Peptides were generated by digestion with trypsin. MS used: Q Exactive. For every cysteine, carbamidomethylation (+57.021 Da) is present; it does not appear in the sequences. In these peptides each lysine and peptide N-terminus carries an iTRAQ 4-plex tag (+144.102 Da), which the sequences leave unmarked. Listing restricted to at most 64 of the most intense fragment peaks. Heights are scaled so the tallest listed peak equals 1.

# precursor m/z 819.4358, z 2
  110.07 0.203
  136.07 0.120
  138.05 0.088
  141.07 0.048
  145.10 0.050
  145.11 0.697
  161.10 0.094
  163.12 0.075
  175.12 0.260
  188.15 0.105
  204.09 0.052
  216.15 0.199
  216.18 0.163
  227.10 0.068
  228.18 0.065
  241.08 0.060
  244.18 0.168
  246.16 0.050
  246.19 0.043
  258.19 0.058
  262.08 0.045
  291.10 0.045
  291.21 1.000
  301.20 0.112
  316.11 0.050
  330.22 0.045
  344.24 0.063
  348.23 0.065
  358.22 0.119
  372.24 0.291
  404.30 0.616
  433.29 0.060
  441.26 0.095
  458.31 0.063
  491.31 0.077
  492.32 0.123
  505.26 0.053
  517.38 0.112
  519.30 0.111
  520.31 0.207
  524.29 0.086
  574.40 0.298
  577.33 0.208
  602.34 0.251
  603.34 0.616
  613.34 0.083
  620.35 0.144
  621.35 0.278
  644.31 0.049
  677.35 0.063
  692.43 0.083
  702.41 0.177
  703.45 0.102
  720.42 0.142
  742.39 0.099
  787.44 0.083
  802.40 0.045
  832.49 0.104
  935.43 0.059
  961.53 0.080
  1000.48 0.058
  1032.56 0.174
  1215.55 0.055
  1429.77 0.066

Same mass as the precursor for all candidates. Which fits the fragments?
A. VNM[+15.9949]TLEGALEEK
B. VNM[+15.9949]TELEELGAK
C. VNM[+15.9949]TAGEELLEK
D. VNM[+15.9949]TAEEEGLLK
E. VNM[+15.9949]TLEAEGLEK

D, namely VNM[+15.9949]TAEEEGLLK. The counts of b and y ions that match are 5 for A, 5 for B, 7 for C, 13 for D and 5 for E.

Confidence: almost certain, 99%
Fragment matches: 291.21 is y1; 404.30 is y2; 517.38 is y3; 574.40 is y4; 703.45 is y5; 832.49 is y6; 961.53 is y7; 1032.56 is y8; 244.18 is b1; 358.22 is b2; 505.26 is b3; 677.35 is b5; 935.43 is b7; 441.26 is b3-CH4SO; 613.34 is b5-CH4SO; 742.39 is b6-CH4SO; 216.18 is a1; 330.22 is a2; 787.44 is precursor-CH4SO++; 316.11 is int. EEG; 145.11 is cleaved tag